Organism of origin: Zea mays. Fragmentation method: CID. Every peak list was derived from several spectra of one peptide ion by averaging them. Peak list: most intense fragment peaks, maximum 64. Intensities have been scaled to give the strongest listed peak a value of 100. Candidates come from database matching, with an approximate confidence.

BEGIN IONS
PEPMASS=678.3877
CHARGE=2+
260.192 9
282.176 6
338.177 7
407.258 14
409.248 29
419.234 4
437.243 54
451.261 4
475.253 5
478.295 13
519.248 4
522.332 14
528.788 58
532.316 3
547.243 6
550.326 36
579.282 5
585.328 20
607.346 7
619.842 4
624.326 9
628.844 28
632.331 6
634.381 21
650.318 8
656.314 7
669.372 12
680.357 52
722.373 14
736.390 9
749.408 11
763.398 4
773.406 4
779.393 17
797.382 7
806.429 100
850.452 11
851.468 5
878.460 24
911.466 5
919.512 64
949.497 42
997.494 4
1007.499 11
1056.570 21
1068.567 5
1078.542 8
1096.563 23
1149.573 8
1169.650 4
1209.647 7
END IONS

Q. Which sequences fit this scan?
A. VSLHIGDGVAFLK
Confidence: 99%

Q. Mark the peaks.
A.
806.429 → y8
919.512 → y9
528.788 → y10^2
437.243 → b4
949.497 → b10
550.326 → b5
409.248 → a4
628.844 → y12^2
878.460 → b9
1096.563 → b11
1056.570 → y10
634.381 → y6
585.328 → y11^2
779.393 → b8
407.258 → y3
522.332 → a5
722.373 → b7
478.295 → y4
669.372 → parent-H2O^2
749.408 → y7
260.192 → y2
1078.542 → b11-H2O
1209.647 → b12
338.177 → int(SLH)
607.346 → b6
282.176 → b3-H2O
1068.567 → a11
475.253 → b10^2
451.261 → int(SLHI)
419.234 → b4-H2O
619.842 → y12-H2O^2
1169.650 → y11
532.316 → b5-H2O

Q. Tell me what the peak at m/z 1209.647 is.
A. m/z 1209.647 = b12; the first 12 residues (VSLHIGDGVAFL), charge 1+.

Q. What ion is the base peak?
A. The peak at m/z 806.429 is the ion y8, which here means the last 8 residues (GDGVAFLK), charge 1+.